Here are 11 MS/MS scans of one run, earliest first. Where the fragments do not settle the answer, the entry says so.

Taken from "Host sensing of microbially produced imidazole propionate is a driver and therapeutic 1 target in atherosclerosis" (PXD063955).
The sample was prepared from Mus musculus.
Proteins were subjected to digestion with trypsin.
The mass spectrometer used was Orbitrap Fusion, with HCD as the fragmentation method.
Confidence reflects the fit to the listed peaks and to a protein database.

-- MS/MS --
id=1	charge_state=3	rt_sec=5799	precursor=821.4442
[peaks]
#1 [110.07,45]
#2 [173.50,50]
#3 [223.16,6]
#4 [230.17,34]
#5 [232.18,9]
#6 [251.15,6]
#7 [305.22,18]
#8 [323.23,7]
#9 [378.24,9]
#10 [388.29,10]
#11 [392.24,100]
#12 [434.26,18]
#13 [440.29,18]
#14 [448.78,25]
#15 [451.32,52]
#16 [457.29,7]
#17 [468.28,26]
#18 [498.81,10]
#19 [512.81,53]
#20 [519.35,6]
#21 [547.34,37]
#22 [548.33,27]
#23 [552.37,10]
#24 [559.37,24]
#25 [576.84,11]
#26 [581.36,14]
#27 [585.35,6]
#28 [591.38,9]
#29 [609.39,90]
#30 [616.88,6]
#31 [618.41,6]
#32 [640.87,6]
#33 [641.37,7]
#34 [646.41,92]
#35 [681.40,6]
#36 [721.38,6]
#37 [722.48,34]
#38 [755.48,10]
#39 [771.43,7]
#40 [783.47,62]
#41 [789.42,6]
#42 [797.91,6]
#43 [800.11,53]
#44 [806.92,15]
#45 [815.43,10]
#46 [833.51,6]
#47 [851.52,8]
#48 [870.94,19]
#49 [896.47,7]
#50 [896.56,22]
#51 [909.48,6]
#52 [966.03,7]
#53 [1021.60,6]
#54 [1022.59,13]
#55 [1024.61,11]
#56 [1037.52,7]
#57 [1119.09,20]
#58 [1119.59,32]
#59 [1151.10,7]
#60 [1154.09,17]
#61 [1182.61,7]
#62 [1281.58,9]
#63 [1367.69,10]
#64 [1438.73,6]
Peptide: [TMTpro]-EIVHIQAGQC[Carbamidomethyl]GN[Deamidated]QIGTK[TMTpro] (60%); [TMTpro]-EIVHIQAGQC[Carbamidomethyl]GNQ[Deamidated]IGTK[TMTpro] (35%)
Too few site-determining ions to place the modification firmly.
From protein: Tubulin beta-6 chain (Tubb6, Q922F4) | Observed mass: 2461.311 Da
Assigned peaks (first sequence): 110.07 (immonium H) | 223.16 (int HI-CO) | 251.15 (int HI) | 305.22 (whole tag) | 392.24 (b4²⁺) | 434.26 (b1) | 448.78 (b5²⁺) | 451.32 (y1) | 512.81 (b6²⁺) | 519.35 (a2) | 547.34 (b2) | 548.33 (b7²⁺) | 552.37 (y2) | 576.84 (b8²⁺) | 591.38 (y3-H2O) | 609.39 (y3) | 618.41 (a3) | 640.87 (b9²⁺) | 641.37 (b9²⁺+i) | 646.41 (b3) | 722.48 (y4) | 755.48 (a4) | 783.47 (b4) | 797.91 (b12-H2O²⁺) | 806.92 (b12²⁺) | 833.51 (y5-NH3) | 870.94 (b13²⁺) | 896.56 (b5) | 1022.59 (y7) | 1024.61 (b6) | 1182.61 (y8) | 1367.69 (y10) | 1438.73 (y11)

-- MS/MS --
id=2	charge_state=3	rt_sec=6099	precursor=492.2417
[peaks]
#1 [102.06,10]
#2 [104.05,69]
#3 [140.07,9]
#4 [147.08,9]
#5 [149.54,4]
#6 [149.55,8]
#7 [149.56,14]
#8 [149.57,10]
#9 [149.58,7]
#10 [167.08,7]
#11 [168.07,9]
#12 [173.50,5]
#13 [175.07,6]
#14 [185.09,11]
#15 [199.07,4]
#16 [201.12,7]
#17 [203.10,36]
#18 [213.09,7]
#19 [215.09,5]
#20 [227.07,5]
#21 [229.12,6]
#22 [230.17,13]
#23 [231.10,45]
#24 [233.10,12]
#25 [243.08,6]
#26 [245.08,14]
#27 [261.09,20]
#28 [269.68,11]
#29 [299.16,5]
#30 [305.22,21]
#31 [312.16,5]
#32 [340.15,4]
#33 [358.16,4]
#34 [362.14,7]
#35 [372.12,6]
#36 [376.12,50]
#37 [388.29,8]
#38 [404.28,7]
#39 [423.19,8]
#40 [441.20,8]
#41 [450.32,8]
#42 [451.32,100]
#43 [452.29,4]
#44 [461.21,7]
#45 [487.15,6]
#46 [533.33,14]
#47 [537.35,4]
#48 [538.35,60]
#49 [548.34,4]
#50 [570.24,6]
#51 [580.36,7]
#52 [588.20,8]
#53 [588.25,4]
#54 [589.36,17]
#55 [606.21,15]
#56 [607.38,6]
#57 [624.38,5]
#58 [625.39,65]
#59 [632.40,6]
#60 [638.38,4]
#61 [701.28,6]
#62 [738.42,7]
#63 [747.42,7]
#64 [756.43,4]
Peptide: TEMEDLMSSK[TMTpro] (99%)
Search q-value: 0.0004 | From protein: Myosin-9 (Myh9, Q8VDD5) | Observed mass: 1473.703 Da
Assigned peaks: 102.06 (immonium E) | 104.05 (immonium M) | 147.08 (int SS-CO) | 175.07 (int SS) | 201.12 (int DL-CO) | 203.10 (a2) | 213.09 (b2-H2O) | 227.07 (int ED-H2O) | 229.12 (int DL) | 231.10 (b2) | 233.10 (int EM-CO) | 243.08 (int EM-H2O) | 245.08 (int ED) | 261.09 (int EM) | 269.68 (y2²⁺) | 305.22 (whole tag) | 340.15 (int EDL-H2O) | 358.16 (int EDL) | 362.14 (b3) | 376.12 (int MED) | 451.32 (y1) | 538.35 (y2) | 588.20 (b5-H2O) | 606.21 (b5) | 607.38 (y3-H2O) | 625.39 (y3) | 701.28 (b6-H2O) | 738.42 (y4-H2O) | 756.43 (y4)

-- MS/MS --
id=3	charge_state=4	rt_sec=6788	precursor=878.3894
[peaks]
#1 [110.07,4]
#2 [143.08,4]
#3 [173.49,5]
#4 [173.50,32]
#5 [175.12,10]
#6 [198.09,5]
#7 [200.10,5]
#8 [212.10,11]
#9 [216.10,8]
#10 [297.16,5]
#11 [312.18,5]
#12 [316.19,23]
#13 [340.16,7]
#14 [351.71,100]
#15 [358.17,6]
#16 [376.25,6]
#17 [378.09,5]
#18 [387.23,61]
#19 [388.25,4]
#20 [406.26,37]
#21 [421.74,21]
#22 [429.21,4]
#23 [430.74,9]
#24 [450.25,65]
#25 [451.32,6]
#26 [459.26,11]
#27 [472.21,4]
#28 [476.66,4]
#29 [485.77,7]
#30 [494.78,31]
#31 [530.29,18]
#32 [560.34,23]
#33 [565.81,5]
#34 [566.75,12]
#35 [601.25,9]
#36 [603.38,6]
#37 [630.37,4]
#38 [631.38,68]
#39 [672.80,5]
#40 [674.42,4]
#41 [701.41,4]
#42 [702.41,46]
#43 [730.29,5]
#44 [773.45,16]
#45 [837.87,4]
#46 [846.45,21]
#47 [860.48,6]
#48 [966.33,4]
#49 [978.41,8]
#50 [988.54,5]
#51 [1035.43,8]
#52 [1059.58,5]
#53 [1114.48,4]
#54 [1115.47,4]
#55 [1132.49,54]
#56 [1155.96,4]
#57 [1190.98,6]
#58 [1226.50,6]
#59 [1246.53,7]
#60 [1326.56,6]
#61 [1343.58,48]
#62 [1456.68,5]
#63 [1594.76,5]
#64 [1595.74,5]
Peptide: [TMTpro]-TPGAAASGAAAASEDGSC[Carbamidomethyl]GC[Carbamidomethyl]LPNPGTFEEC[Carbamidomethyl]HR via the M+1 peak (55%); something else (45%)
Observed mass: 3509.528 Da (M+1 peak)
Assigned peaks: 110.07 (immonium H) | 143.08 (int AA) | 175.12 (y1) | 198.09 (int ASG-H2O) | 200.10 (int GAA) | 212.10 (int PN) | 216.10 (int ASG) | 297.16 (int PGAA) | 312.18 (y2) | 378.09 (int C[Carbamidomethyl]GC[Carbamidomethyl]) | 406.26 (b1) | 472.21 (y3) | 560.34 (b3) | 566.75 (y9²⁺) | 601.25 (y4) | 603.38 (a4) | 631.38 (b4) | 674.42 (a5) | 702.41 (b5) | 730.29 (y5) | 773.45 (b6) | 860.48 (b7) | 978.41 (y7) | 988.54 (b9) | 1035.43 (y8) | 1059.58 (b10) | 1114.48 (y9-H2O) | 1132.49 (y9) | 1246.53 (y10) | 1326.56 (y11-NH3) | 1343.58 (y11) | 1456.68 (y12)

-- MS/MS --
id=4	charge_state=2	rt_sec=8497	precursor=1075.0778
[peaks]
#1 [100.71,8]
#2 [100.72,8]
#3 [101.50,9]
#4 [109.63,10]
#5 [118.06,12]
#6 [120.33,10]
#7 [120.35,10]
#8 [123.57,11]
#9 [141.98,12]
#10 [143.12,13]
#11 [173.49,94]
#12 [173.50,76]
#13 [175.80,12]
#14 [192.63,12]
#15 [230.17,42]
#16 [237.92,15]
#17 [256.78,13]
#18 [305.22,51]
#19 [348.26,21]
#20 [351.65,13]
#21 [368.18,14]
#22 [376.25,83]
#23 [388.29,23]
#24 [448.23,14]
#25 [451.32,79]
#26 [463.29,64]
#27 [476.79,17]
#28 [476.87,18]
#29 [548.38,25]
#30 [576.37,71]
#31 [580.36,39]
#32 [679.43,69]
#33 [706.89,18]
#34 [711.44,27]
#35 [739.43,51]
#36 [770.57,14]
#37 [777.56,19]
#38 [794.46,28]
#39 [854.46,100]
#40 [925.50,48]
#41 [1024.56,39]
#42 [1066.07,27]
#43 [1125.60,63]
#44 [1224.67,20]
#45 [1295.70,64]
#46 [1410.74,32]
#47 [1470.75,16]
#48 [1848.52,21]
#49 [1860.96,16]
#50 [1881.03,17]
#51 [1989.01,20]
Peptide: [TMTpro]-ASLYN[Deamidated]AVTTEDVEK[TMTpro] (99%)
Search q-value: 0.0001 | From protein: Phosphoserine aminotransferase (Psat1, Q99K85) | Observed mass: 2148.141 Da
Assigned peaks: 305.22 (whole tag) | 348.26 (a1) | 376.25 (b1) | 451.32 (y1) | 463.29 (b2) | 548.38 (a3) | 576.37 (b3) | 580.36 (y2) | 679.43 (y3) | 711.44 (a4) | 739.43 (b4) | 794.46 (y4) | 854.46 (b5) | 925.50 (b6) | 1024.56 (b7) | 1066.07 (precursor-H2O²⁺) | 1125.60 (b8) | 1224.67 (y8) | 1295.70 (y9) | 1410.74 (y10) | 1470.75 (b11)

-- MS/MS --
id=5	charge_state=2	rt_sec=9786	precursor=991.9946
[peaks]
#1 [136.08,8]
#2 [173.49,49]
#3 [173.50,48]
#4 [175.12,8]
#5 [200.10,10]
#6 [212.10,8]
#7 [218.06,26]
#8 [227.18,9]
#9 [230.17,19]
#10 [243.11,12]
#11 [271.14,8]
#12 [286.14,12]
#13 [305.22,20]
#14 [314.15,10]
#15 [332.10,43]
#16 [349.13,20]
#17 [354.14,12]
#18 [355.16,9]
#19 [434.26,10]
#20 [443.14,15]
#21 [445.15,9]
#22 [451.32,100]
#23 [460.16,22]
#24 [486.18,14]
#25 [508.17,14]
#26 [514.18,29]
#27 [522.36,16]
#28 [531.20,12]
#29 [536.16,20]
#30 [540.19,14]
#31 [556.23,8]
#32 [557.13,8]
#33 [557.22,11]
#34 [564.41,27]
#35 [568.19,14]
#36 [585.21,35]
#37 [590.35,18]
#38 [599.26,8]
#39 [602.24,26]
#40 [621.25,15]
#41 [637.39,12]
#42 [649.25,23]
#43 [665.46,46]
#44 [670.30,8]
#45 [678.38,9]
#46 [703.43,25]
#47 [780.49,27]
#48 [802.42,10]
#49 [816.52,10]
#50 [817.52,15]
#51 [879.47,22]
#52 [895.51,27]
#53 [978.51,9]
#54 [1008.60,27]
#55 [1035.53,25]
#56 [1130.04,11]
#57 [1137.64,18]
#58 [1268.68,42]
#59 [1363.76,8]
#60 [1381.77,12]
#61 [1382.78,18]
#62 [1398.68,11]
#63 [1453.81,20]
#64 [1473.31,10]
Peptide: C[Carbamidomethyl]GNQAAIMELDDTLK[TMTpro] (99%)
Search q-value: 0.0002 | Observed mass: 1981.975 Da
Assigned peaks: 200.10 (int QA) | 218.06 (b2) | 243.11 (int NQ) | 271.14 (int QAA) | 305.22 (whole tag) | 314.15 (int NQA) | 332.10 (b3) | 443.14 (b4-NH3) | 451.32 (y1) | 460.16 (b4) | 514.18 (b5-NH3) | 531.20 (b5) | 564.41 (y2) | 585.21 (b6-NH3) | 602.24 (b6) | 665.46 (y3) | 780.49 (y4) | 895.51 (y5) | 1008.60 (y6) | 1137.64 (y7) | 1268.68 (y8) | 1363.76 (y9-H2O) | 1381.77 (y9) | 1382.78 (y9+i)

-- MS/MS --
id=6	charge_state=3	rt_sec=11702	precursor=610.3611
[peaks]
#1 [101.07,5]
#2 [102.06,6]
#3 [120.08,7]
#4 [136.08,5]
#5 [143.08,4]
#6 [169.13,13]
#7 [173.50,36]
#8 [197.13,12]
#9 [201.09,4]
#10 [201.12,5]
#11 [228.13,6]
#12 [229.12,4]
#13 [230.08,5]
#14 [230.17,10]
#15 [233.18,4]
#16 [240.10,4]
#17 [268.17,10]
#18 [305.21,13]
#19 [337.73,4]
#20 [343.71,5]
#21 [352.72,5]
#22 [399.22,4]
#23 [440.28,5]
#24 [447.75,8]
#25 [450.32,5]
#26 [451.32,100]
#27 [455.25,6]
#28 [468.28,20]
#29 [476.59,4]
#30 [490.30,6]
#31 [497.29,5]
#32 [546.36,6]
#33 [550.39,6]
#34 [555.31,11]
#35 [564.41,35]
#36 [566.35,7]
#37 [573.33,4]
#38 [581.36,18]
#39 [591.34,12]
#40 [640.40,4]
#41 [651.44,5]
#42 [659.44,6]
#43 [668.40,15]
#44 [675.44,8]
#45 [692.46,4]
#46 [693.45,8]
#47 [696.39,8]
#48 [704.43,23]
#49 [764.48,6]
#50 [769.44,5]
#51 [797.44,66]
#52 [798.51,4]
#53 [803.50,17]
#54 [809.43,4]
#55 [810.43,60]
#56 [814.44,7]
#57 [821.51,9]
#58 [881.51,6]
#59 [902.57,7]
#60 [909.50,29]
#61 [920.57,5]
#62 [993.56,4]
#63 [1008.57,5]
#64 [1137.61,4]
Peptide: [TMTpro]-YLN[Deamidated]NVVEQLK[TMTpro] (95%)
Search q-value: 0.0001 | From protein: Mitotic spindle assembly checkpoint protein MAD2A (Mad2l1, Q9Z1B5) | Observed mass: 1828.061 Da
Assigned peaks: 101.07 (immonium Q) | 102.06 (immonium E) | 136.08 (immonium Y) | 201.12 (int LN[Deamidated]-CO) | 229.12 (int LN[Deamidated]) | 230.08 (int N[Deamidated]N) | 305.21 (whole tag) | 440.28 (a1) | 451.32 (y1) | 468.28 (b1) | 564.41 (y2) | 581.36 (b2) | 668.40 (a3) | 675.44 (y3-NH3) | 692.46 (y3) | 696.39 (b3) | 803.50 (y4-H2O) | 810.43 (b4) | 821.51 (y4) | 881.51 (a5) | 902.57 (y5-H2O) | 909.50 (b5) | 920.57 (y5) | 1008.57 (b6) | 1137.61 (b7)

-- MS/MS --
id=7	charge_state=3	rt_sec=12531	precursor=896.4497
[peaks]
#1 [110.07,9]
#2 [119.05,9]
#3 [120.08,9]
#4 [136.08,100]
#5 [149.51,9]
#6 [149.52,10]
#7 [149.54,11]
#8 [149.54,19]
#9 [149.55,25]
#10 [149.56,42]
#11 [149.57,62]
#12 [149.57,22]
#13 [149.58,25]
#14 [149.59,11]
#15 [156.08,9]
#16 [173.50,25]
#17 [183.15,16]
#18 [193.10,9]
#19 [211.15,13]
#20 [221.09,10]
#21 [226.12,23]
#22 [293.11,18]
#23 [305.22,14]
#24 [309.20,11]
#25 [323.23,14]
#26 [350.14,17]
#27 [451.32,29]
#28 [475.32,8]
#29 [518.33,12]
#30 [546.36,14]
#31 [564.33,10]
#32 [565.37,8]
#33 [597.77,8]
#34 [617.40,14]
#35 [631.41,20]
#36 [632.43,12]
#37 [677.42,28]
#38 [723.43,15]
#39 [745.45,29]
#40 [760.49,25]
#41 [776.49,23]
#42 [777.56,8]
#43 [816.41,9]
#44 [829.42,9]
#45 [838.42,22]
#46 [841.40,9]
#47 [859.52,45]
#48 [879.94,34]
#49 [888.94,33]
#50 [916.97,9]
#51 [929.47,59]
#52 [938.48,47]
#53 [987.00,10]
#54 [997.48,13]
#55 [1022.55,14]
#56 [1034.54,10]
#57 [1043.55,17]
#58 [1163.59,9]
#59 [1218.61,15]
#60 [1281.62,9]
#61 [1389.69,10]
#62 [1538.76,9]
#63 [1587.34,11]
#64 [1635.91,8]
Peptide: [TMTpro]-TTGIVMDSGDGVTHTVPIYEGYA (99%)
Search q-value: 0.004 | Observed mass: 2686.327 Da
Assigned peaks: 110.07 (immonium H) | 136.08 (immonium Y) | 305.22 (whole tag) | 350.14 (int YEG) | 564.33 (b3) | 677.42 (b4) | 776.49 (b5) | 829.42 (b14-H2O²⁺) | 838.42 (b14²⁺) | 879.94 (b15-H2O²⁺) | 888.94 (b15²⁺) | 929.47 (b16-H2O²⁺) | 938.48 (b16²⁺) | 987.00 (b17²⁺) | 1022.55 (b7) | 1034.54 (b18-H2O²⁺) | 1043.55 (b18²⁺) | 1281.62 (b10) | 1538.76 (b13)

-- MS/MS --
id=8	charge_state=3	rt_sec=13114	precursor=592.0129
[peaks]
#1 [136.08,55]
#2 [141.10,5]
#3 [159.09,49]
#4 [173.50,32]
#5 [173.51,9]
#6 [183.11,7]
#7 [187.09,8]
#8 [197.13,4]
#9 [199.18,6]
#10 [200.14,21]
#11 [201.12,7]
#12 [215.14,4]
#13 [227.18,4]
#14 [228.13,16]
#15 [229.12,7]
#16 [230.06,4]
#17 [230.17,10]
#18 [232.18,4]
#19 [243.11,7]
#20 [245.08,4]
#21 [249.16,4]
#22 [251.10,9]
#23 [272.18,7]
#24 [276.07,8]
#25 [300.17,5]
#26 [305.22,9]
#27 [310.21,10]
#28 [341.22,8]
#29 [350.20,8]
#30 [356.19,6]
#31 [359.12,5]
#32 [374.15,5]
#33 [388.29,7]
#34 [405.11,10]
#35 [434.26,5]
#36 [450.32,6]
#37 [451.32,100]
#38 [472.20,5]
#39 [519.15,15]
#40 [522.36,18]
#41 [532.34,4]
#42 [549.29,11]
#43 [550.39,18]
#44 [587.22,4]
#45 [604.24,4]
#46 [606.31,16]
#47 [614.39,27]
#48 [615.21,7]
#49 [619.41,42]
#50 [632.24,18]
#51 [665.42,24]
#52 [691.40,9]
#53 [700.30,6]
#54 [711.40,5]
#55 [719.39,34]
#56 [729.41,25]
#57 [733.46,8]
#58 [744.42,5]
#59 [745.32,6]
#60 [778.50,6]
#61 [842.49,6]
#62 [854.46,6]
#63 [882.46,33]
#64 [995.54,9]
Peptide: NLINQMLTINPAK[TMTpro] (99%)
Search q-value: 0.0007 | Observed mass: 1773.017 Da
Assigned peaks: 200.14 (a2) | 228.13 (b2) | 305.22 (whole tag) | 310.21 (y3²⁺) | 341.22 (b3) | 356.19 (int INQ) | 374.15 (int NQM) | 451.32 (y1) | 522.36 (y2) | 619.41 (y3) | 733.46 (y4)

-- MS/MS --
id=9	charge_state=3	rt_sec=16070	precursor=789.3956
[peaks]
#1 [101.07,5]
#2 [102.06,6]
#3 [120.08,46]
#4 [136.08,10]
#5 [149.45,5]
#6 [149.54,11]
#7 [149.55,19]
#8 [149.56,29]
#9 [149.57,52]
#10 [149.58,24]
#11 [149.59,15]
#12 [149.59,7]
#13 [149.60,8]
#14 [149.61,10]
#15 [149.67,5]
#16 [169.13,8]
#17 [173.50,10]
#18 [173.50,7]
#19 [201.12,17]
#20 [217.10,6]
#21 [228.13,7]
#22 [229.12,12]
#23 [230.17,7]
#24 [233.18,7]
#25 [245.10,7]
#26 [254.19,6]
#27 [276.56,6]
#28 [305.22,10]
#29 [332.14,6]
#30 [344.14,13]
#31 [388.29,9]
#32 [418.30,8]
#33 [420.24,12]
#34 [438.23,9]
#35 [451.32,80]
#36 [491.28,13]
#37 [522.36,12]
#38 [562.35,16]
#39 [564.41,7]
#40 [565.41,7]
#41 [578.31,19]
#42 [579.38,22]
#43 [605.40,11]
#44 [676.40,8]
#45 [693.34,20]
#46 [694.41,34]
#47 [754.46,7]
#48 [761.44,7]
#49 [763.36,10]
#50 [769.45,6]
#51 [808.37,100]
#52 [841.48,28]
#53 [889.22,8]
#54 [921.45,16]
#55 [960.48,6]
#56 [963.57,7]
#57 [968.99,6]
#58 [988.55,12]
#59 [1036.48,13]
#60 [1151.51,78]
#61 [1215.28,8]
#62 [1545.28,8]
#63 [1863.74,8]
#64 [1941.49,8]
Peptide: [TMTpro]-DASDDLDDLNFFN[Deamidated]QK[TMTpro] (99%)
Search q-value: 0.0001 | From protein: Eukaryotic translation initiation factor 2 subunit 2 (Eif2s2, Q99L45) | Observed mass: 2365.165 Da
Assigned peaks: 101.07 (immonium Q) | 120.08 (immonium F) | 201.12 (int DL-CO) | 228.13 (int LN) | 229.12 (int DL) | 305.22 (whole tag) | 344.14 (int DDL) | 420.24 (b1) | 451.32 (y1) | 491.28 (b2) | 562.35 (y2-NH3) | 578.31 (b3) | 579.38 (y2) | 676.40 (y3-H2O) | 693.34 (b4) | 694.41 (y3) | 808.37 (b5) | 841.48 (y4) | 921.45 (b6) | 988.55 (y5) | 1036.48 (b7) | 1151.51 (b8)

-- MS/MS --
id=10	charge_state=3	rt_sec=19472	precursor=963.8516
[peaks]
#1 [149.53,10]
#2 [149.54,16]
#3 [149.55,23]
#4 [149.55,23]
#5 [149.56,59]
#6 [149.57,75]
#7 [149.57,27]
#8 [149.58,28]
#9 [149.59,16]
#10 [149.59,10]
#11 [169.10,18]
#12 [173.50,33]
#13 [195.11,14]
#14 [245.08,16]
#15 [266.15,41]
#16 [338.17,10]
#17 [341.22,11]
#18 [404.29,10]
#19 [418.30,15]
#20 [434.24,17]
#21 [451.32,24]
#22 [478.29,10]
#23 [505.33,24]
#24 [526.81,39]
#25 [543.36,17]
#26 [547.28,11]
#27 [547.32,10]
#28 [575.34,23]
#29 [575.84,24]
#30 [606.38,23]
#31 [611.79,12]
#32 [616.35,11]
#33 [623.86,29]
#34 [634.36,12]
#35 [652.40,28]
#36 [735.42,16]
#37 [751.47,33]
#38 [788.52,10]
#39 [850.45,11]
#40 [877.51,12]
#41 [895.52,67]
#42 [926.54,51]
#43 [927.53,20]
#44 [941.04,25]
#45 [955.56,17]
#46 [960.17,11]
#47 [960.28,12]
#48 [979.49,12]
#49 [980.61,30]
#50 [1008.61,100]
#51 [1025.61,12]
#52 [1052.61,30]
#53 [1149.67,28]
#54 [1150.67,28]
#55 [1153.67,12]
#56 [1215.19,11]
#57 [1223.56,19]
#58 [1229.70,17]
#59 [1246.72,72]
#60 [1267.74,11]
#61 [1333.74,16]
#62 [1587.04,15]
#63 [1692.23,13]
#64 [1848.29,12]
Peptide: [TMTpro]-TSIEDQ[Deamidated]DELSSLLQVPLVAGTVNR (65%); something else (35%)
Observed mass: 2888.533 Da
Assigned peaks: 606.38 (b3) | 735.42 (b4) | 850.45 (b5) | 926.54 (y9) | 979.49 (b6) | 1025.61 (y10) | 1153.67 (y11) | 1223.56 (b8)

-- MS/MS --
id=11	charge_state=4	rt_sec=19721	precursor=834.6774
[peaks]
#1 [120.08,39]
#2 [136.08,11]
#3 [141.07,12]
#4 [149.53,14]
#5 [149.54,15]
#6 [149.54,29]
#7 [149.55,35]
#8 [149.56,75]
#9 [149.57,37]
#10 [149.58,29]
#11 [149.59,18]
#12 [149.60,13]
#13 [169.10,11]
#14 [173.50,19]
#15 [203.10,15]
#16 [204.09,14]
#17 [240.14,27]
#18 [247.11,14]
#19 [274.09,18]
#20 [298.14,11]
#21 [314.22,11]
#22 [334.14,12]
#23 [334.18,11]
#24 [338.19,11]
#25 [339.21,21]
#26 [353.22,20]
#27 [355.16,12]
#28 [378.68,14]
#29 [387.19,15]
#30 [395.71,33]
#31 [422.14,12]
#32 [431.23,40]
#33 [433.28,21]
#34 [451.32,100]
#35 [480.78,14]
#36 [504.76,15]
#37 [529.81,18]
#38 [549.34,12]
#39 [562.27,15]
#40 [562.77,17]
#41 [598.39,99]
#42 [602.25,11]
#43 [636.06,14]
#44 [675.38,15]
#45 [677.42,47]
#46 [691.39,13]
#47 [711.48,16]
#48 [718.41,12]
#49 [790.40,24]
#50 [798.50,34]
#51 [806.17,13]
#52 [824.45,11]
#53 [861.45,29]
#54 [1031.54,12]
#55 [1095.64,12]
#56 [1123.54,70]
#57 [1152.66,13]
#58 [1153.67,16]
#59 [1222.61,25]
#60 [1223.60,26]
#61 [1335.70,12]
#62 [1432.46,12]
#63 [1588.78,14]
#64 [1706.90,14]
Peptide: [TMTpro]-QNQDAFDVIITDSSDPMGPAESLFK[TMTpro] via the M+2 peak (99%)
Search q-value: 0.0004 | From protein: Spermidine synthase (Srm, Q64674) | Observed mass: 3334.680 Da (M+2 peak)
Assigned peaks: 120.08 (immonium F) | 298.14 (int PAE) | 334.14 (int DAF) | 355.16 (int GPAE) | 433.28 (b1) | 451.32 (y1) | 598.39 (y2) | 675.38 (b3) | 711.48 (y3) | 790.40 (b4) | 798.50 (y4) | 861.45 (b5) | 1095.64 (y7) | 1123.54 (b7) | 1152.66 (y8) | 1153.67 (y8+i) | 1222.61 (b8) | 1223.60 (b8+i) | 1335.70 (b9)